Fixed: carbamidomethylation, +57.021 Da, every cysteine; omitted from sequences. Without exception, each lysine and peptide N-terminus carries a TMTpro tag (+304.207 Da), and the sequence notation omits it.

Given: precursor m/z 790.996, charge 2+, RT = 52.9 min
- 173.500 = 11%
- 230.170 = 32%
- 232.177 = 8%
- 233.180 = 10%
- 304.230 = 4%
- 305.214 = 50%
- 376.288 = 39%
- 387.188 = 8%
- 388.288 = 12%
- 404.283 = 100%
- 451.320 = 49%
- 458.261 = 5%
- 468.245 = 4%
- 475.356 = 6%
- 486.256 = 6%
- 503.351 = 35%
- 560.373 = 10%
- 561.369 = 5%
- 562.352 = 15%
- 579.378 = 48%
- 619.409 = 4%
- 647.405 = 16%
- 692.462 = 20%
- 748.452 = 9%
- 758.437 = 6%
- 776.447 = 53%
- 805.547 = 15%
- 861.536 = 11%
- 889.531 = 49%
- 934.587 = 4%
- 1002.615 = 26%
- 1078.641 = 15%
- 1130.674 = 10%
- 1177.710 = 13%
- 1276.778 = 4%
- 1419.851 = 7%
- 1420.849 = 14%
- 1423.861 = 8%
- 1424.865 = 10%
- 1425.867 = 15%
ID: VVGSELIQK
Match probability: 0.99
Not ruled out: none in contention
Formula: C59[13C]14H127N13[15N]4O20 | Bonds covered: 8 of 8 | From protein: 26S proteasome regulatory subunit 4 (Psmc1, P62193)
Annotated peaks: 451.32 (y1), 579.38 (y2), 692.46 (y3), 805.55 (y4), 934.59 (y5), 1078.64 (y7), 1177.71 (y8), 404.28 (b1), 503.35 (b2), 560.37 (b3), 647.41 (b4), 776.45 (b5), 889.53 (b6), 1002.62 (b7), 1130.67 (b8), 561.37 (y2-H2O), 562.35 (y2-NH3), 758.44 (b5-H2O), 376.29 (a1), 475.36 (a2), 619.41 (a4), 748.45 (a5), 861.54 (a6), 387.19 (internal GSEL), 305.21 (intact tag)

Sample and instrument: In terms of species, the sample is from Rattus norvegicus. Recorded for this sample: material: whole brain. Protease for the digest: trypsin. The peptide ions were fragmented by HCD; the mass spectrometer was Orbitrap Fusion.